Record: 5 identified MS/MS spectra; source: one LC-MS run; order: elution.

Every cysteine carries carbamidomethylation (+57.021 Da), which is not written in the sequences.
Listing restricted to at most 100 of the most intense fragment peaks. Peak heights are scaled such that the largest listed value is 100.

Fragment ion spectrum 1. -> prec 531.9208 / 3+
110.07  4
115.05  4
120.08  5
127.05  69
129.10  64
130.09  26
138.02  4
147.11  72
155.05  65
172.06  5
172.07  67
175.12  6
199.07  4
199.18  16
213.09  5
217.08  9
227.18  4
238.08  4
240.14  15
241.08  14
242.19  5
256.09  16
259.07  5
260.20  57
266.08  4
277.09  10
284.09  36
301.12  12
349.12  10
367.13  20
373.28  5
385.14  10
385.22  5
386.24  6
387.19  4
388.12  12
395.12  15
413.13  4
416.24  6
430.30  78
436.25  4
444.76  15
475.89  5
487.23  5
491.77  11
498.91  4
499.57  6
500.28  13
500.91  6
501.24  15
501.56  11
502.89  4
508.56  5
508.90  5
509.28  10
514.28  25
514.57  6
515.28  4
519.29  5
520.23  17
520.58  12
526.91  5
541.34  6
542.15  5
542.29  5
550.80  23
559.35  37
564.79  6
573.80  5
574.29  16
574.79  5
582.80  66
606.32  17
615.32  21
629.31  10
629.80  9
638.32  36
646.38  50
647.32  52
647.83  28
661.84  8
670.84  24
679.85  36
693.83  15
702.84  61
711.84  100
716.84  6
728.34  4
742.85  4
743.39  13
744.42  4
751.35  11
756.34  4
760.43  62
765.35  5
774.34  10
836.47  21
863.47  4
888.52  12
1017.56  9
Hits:
  GNEEM(ox)EKNSEGLLK [firm]
PTMs: oxidation on M5
Mass error: +3.4 ppm
Observed mass: 1592.741 Da
Marked peaks:
y12++	711.84
y4	430.30
y1	147.11
b2	172.07
y10++	582.80
b2-NH3	155.05
y1-H2O	129.10
y7	760.43
y12-H2O++	702.84
y2	260.20
y6	646.38
y5	559.35
b3-NH3	284.09
y12-CH4SO++	679.85
y11-H2O++	638.32
y1-NH3	130.09
y10-CH4SO++	550.80
y10-NH3++	574.29
internal LL-CO	199.18
y8++	444.76
y7-NH3	743.39
y9-H2O++	500.28
y8	888.52
b3	301.12
internal EM(ox)	277.09
y9++	509.28
y9	1017.56
internal SE	217.08
y5-H2O	541.34
y10-H2O++	573.80
internal EM(ox)-H2O	259.07
y3	373.28
y2-H2O	242.19
internal SE-H2O	199.07
b4-NH3	413.13
internal LL	227.18
internal SEGL	387.19
y8-NH3++	436.25

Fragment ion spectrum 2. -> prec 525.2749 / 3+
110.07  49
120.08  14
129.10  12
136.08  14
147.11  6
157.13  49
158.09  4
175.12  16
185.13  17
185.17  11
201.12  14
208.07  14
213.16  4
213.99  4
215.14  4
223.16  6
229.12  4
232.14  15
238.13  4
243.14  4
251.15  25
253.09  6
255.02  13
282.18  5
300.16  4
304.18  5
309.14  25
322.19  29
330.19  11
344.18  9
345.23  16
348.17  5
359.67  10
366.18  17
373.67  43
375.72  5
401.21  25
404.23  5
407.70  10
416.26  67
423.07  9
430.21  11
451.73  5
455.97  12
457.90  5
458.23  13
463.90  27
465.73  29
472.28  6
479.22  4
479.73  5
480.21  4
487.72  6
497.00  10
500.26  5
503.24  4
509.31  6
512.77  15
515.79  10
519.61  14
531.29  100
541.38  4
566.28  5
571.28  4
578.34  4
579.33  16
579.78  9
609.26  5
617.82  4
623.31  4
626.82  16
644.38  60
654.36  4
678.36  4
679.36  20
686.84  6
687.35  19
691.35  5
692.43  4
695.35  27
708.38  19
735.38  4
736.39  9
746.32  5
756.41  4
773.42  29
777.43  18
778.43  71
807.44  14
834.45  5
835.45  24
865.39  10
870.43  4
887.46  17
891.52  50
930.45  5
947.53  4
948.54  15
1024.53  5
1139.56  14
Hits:
  ALHLDHNELDALGR [firm]
PTMs: none
Mass error: +1.3 ppm
Observed mass: 1572.803 Da
Marked peaks:
y5	531.29
y4	416.26
y6	644.38
H immonium	110.07
a2	157.13
b8++	465.73
y7	773.42
b3	322.19
y12+++	463.90
y12++	695.35
internal LH	251.15
b7++	401.21
b6	687.35
internal HLD	366.18
y8	887.46
b2	185.13
y11++	626.82
y1	175.12
y3	345.23
y9++	512.77
y2	232.14
y10	1139.56
internal LD-CO	201.12
precursor-NH3+++	519.61
b10++	579.78
b6++	344.18
internal DH	253.09
internal LH-CO	223.16
y12-NH3++	686.84
b3-H2O	304.18
b13-H2O++	691.35
y9	1024.53
b8	930.45
internal EL-CO	215.14
y1-NH3	158.09
internal EL	243.14
y11-H2O++	617.82
internal HLDH	503.24
b10-NH3++	571.28
internal LD	229.12
internal LDA	300.16
y8-NH3	870.43

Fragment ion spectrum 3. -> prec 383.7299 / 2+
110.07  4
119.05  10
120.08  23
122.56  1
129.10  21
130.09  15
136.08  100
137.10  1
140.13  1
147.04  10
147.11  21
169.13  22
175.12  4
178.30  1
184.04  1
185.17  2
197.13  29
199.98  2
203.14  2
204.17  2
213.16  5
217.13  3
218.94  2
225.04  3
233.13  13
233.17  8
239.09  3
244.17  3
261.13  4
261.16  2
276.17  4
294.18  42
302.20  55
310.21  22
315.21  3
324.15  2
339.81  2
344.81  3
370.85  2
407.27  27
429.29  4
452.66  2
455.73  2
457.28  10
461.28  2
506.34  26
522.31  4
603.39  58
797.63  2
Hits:
  YPVIFK [firm]
PTMs: none
Mass error: +3.6 ppm
Observed mass: 765.445 Da
Marked peaks:
Y immonium	136.08
y5	603.39
y5++	302.20
y2	294.18
internal PV	197.13
y3	407.27
y4	506.34
F immonium	120.08
internal PV-CO	169.13
internal PVI	310.21
y1-H2O	129.10
y1	147.11
y1-NH3	130.09
a2	233.13
internal PVIF	457.28
internal IF-CO	233.17
internal VI	213.16
y2-H2O	276.17
b2	261.13
internal VI-CO	185.17
internal IF	261.16

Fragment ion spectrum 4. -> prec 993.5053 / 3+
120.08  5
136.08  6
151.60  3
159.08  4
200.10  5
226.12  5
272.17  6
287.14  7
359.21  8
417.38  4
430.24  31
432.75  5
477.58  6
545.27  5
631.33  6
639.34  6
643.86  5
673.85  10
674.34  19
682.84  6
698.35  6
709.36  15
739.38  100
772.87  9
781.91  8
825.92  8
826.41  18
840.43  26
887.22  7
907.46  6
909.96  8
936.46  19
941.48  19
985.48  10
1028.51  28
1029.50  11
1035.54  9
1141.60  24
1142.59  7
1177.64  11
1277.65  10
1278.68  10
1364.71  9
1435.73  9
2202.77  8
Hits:
  WPQTPSPLQELSAQSSVLSTTPPDAPSR selected as M+1 [good]
PTMs: none
Observed mass: 2977.494 Da (M+1 peak)
Marked peaks:
y7	739.38
y4	430.24
y10	1028.51
y8	840.43
y11	1141.60
y9	941.48
b11	1277.65
b9	1035.54
b12	1364.71
b13	1435.73
y3	359.21
internal SAQ	287.14
y5	545.27
internal PQ	226.12
internal AQ	200.10
internal SA	159.08

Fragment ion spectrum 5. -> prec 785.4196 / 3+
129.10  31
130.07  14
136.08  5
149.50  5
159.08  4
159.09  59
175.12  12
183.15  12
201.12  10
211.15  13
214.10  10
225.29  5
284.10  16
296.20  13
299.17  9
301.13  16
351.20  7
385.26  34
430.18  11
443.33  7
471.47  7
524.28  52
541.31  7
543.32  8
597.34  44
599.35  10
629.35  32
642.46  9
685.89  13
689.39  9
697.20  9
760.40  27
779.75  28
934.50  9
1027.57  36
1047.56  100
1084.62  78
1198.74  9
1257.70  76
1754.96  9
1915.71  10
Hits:
  WNWNEWLKLPVKYPDLPR [good]
PTMs: none
Mass error: -0.1 ppm
Observed mass: 2353.237 Da
Marked peaks:
y9	1084.62
W immonium	159.09
y5	597.34
y16++	1027.57
y3	385.26
precursor-NH3+++	779.75
y6	760.40
b2	301.13
b2-NH3	284.10
internal LP	211.15
internal LP-CO	183.15
y1	175.12
internal WNE	430.18
y10++	599.35
y5++	299.17
Y immonium	136.08

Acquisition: Biological source: Homo sapiens. Proteins were digested with trypsin. Acquired with HCD fragmentation.